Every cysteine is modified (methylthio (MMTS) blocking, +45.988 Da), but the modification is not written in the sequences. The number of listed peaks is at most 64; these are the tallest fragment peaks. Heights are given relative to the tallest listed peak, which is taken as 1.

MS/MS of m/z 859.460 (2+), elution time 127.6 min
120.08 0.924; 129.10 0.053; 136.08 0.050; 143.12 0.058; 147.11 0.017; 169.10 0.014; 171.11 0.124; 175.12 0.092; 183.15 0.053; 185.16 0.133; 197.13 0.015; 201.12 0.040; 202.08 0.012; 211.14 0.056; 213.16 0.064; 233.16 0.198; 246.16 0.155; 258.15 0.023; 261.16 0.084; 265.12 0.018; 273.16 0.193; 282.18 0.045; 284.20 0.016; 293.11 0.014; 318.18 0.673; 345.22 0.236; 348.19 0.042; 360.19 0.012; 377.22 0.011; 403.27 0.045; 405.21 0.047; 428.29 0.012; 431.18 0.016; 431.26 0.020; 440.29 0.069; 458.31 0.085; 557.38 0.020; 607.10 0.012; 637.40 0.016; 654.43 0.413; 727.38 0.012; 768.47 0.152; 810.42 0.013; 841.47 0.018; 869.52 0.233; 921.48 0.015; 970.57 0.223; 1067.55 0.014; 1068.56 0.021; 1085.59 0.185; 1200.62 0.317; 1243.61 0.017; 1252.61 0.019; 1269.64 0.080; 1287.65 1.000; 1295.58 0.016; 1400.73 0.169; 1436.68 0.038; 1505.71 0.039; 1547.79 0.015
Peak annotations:
ion	m/z
Imm-F	120.08
a2	143.12
b2	171.11
y1	175.12
internal VI-CO	185.16
internal PV	197.13
internal IS	201.12
internal VI	213.16
internal LF-CO	233.16
y2	246.16
internal LF	261.16
internal IVA	284.20
b3	318.18
y3	345.22
internal FIS	348.19
a4	403.27
internal ISDD	431.18
b4	431.26
y4	458.31
y5	557.38
y6-NH3	637.40
y6	654.43
y7	768.47
y8	869.52
y9	970.57
y10-NH3	1068.56
y10	1085.59
y11	1200.62
y12-H2O	1269.64
y12	1287.65
y13	1400.73
y14	1547.79
Suggested sequence: GLFISDDTTNPVIVAR - 99%
Chemical formula: C76H124N20O25 | Calculated monoisotopic mass: 1716.9046 Da | Matched intensity: 87% | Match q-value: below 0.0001 | Protein: tRNA ligase (TRL1, P09880) | Position in protein: 67-82 | Order not fixed by the main ion series: G1-L2

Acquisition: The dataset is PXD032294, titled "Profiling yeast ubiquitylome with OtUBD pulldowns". Origin (species): Saccharomyces cerevisiae. Sample details: material: whole cell lysate, affinity pulldown eluate; medium: YPD; time: mid-exponential phase. The protease here was trypsin. The data come from Q Exactive.